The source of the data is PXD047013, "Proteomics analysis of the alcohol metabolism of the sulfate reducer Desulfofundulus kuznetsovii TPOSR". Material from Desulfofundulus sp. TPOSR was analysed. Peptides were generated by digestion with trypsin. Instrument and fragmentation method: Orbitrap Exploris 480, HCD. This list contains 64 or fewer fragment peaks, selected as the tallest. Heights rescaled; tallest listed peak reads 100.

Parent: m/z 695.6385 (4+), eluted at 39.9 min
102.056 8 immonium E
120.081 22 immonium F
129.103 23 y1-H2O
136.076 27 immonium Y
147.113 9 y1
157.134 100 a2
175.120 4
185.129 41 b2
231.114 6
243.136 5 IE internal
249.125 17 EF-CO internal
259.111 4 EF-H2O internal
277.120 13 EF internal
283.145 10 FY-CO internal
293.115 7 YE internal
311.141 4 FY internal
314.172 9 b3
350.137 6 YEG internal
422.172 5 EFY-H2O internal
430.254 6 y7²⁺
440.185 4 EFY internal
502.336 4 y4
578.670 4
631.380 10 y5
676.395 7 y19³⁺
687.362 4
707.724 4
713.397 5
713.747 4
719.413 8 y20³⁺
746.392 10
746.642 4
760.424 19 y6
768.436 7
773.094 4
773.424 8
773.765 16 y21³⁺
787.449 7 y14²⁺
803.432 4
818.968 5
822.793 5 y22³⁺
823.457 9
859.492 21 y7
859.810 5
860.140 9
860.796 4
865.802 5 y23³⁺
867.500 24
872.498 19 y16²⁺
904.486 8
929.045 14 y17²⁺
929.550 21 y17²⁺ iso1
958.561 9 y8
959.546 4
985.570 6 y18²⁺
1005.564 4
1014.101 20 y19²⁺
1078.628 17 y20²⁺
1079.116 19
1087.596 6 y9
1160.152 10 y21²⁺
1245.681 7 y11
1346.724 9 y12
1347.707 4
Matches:
#1 AIEFYEGLLGLKVTGTEVVEEQKVK [secure]
Theoretical neutral mass: 2778.5055 Da
Backbone bonds with an ion: 18 of 24
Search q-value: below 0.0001
Protein match: Methylmalonyl-CoA epimerase (SAMN02745219_00418, A0A1M6BJE1)
Location: 20-44
Observed mass: 2778.525 Da
Residues the ladder does not order: A1-I2, G10-L11, K12-V13, G15-T16, Q22-V24